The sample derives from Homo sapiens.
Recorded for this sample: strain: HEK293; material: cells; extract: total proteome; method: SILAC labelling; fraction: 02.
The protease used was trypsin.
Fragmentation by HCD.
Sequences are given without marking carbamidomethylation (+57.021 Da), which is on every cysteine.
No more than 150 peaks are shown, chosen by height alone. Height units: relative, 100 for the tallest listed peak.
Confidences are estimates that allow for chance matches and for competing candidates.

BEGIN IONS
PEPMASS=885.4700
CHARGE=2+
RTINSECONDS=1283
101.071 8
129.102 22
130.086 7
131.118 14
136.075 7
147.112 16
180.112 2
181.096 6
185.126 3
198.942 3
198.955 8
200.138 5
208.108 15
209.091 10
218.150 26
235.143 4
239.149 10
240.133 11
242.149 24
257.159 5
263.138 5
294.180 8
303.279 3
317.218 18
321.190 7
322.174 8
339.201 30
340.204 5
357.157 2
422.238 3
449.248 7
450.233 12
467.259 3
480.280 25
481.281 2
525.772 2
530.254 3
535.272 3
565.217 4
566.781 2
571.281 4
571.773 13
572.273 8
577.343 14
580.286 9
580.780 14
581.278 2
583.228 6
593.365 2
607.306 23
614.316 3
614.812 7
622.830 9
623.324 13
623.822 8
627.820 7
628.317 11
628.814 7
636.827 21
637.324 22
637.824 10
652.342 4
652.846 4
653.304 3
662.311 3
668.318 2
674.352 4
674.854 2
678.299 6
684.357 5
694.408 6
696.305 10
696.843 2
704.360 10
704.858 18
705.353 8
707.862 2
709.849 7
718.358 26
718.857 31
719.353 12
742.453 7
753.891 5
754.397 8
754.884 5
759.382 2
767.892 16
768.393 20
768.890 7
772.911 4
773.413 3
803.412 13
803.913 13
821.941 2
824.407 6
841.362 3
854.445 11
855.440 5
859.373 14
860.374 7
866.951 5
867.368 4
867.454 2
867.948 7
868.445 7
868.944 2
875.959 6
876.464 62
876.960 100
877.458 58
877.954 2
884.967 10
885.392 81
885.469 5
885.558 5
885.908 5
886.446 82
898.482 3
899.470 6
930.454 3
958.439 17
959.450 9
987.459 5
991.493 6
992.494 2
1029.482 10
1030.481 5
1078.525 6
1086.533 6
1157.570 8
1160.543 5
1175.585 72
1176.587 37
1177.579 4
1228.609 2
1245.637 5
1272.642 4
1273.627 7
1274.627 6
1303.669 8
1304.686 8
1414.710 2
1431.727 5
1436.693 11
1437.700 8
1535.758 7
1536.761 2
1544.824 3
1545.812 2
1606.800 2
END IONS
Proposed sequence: QPLQKPSHCTIYVAK (confidence 99%)
Modifications: only the fixed ones; Formula: C79H128N22O22S; Monoisotopic mass: 1768.9294 Da; Precursor mass error: -2.2 ppm; Share of listed intensity explained: 61%; Protein match: Leucine--tRNA ligase, cytoplasmic (LARS1, Q9P2J5); Residues: 928-942; Observed mass: 1768.925 Da; Stretches of unproven order: Q1-P2
Matched peaks: 101.071: a1, 129.102: y1-H2O, 130.086: y1-NH3, 136.075: Y immonium, 147.112: y1, 200.138: y2-H2O, 208.108: b2-H2O, 209.091: b2-NH3, 218.150: y2, 235.143: internal YV-CO, 242.149: internal LQ, 257.159: internal QK, 263.138: internal YV, 317.218: y3, 321.190: b3-H2O, 322.174: b3-NH3, 339.201: b3, 340.204: b3 iso1, 449.248: b4-H2O, 450.233: b4-NH3, 467.259: b4, 480.280: y4, 481.281: y4 iso1, 530.254: b9-NH3 2+, 577.343: b5-H2O, 580.286: b10-H2O 2+, 580.780: b10-NH3 2+, 581.278: b10-NH3 2+ iso1, 583.228: internal PSHCT, 593.365: y5, 636.827: b11-H2O 2+, 637.324: b11-NH3 2+, 637.824: b11-NH3 2+ iso1, 652.342: y11 2+, 652.846: y11 2+ iso1, 694.408: y6, 707.862: y12-NH3 2+, 718.358: b12-H2O 2+, 718.857: b12-NH3 2+, 719.353: b12-NH3 2+ iso1, 767.892: b13-H2O 2+, 768.393: b13-NH3 2+, 768.890: b13-NH3 2+ iso1, 772.911: y13 2+, 773.413: y13 2+ iso1, 803.412: b14-H2O 2+, 803.913: b14-H2O 2+ iso1, 854.445: y7, 855.440: y7 iso1, 876.464: parent-H2O 2+, 876.960: parent-NH3 2+, 877.458: parent-NH3 2+ iso1, 877.954: parent-NH3 2+ iso2, 885.469: parent 2+, 898.482: b8-H2O, 899.470: b8-NH3, 991.493: y8, 992.494: y8 iso1, 1078.525: y9, 1157.570: y10-H2O, 1160.543: b10-NH3, 1175.585: y10, 1176.587: y10 iso1, 1272.642: b11-H2O, 1273.627: b11-NH3, 1274.627: b11-NH3 iso1, 1303.669: y11, 1414.710: y12-NH3, 1431.727: y12, 1436.693: b12-NH3, 1437.700: b12-NH3 iso1, 1535.758: b13-NH3, 1536.761: b13-NH3 iso1, 1544.824: y13, 1606.800: b14-NH3